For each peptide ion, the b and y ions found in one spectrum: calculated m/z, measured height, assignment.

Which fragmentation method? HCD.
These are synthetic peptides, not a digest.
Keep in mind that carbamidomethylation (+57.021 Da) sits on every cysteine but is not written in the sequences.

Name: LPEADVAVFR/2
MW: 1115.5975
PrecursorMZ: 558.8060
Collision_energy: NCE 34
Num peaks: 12
175.119 40 y1
211.144 18 b2
322.187 7 y2
340.187 6 b3
421.256 12 y3
492.293 30 y4
502.264 81 y9 2+
591.361 46 y5
706.388 41 y6
777.425 100 y7
906.468 96 y8
1003.521 34 y9

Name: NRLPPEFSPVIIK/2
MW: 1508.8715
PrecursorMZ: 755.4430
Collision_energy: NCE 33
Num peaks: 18
147.113 85 y1
260.197 57 y2
271.151 23 b2
373.281 25 y3
384.235 24 b3
427.730 15 b7 2+
471.246 34 b8 2+
481.288 6 b4
519.772 46 b9 2+
569.306 24 b10 2+
569.402 13 y5
625.848 9 b11 2+
707.383 31 b6
854.452 21 b7
1126.651 36 y10
1137.605 100 b10
1250.689 85 b11
1363.773 27 b12

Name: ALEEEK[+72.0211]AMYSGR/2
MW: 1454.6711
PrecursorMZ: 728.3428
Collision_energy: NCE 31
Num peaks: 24
175.119 100 y1
185.128 80 b2
232.140 17 y2
314.171 24 b3
319.172 38 y3
442.718 5 y7 2+
443.214 10 b4
482.236 37 y4
507.240 1 y8 2+
572.256 8 b5
612.776 2 b10 2+
613.276 38 y5
636.282 6 y10 2+
641.287 13 b11 2+
684.313 91 y6
692.824 3 y11 2+
772.372 5 b6
843.409 8 b7
884.429 41 y7
974.450 1 b8
1013.472 40 y8
1137.513 3 b9
1142.515 34 y9
1271.557 19 y10

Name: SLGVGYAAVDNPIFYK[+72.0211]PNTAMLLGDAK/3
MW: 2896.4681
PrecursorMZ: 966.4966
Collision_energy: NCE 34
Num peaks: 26
147.113 11 y1
201.123 12 b2
218.150 22 y2
258.145 18 b3
333.177 4 y3
357.213 5 b4
390.198 14 y4
503.282 13 y5
565.797 3 y11 2+
577.298 5 b6
616.366 13 y6
648.335 4 b7
665.855 4 y12 2+
719.372 6 b8
747.407 12 y7
818.441 13 b9
818.444 13 y8
933.468 4 b10
989.999 4 b18 2+
1033.535 11 y10
1047.510 17 b11
1130.587 100 y11
1257.647 6 b13
1330.703 14 y12
1493.767 9 y13
1640.835 7 y14

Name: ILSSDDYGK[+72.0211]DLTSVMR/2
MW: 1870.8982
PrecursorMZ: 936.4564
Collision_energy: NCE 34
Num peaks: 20
175.119 47 y1
227.175 36 b2
306.159 18 y2
314.207 9 b3
405.228 8 y3
492.260 26 y4
516.266 3 b5
593.308 24 y5
631.293 3 b6
706.392 45 y6
794.357 2 b7
821.419 55 y7
1021.535 28 y8
1078.556 100 y9
1241.620 49 y10
1356.646 28 y11
1471.673 20 y12
1558.705 17 y13
1645.737 46 y14
1758.821 4 y15

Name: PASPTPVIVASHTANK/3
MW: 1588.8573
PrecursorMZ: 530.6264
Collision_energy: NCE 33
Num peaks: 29
147.113 28 y1
169.097 67 b2
256.129 46 b3
261.156 14 y2
329.169 4 y6 2+
332.193 7 y3
353.182 5 b4
364.688 12 y7 2+
414.222 14 y8 2+
433.241 23 y4
454.230 59 b5
470.764 10 y9 2+
520.298 5 y10 2+
551.282 5 b6
568.825 63 y11 2+
570.299 26 y5
619.349 11 y12 2+
650.351 79 b7
657.331 55 y6
667.875 11 y13 2+
711.391 6 y14 2+
728.369 100 y7
763.435 30 b8
827.437 95 y8
862.503 4 b9
940.521 68 y9
1039.589 16 y10
1136.642 51 y11
1237.690 5 y12

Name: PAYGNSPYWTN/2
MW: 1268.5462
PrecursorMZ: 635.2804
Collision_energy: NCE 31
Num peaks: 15
133.061 100 y1
169.097 25 b2
234.108 68 y2
332.160 11 b3
420.188 9 y3
503.225 9 b5
583.251 2 y4
590.257 17 b6
680.304 5 y5
687.310 17 b7
767.336 3 y6
850.373 15 b8
938.400 1 y8
1036.452 3 b9
1137.500 3 b10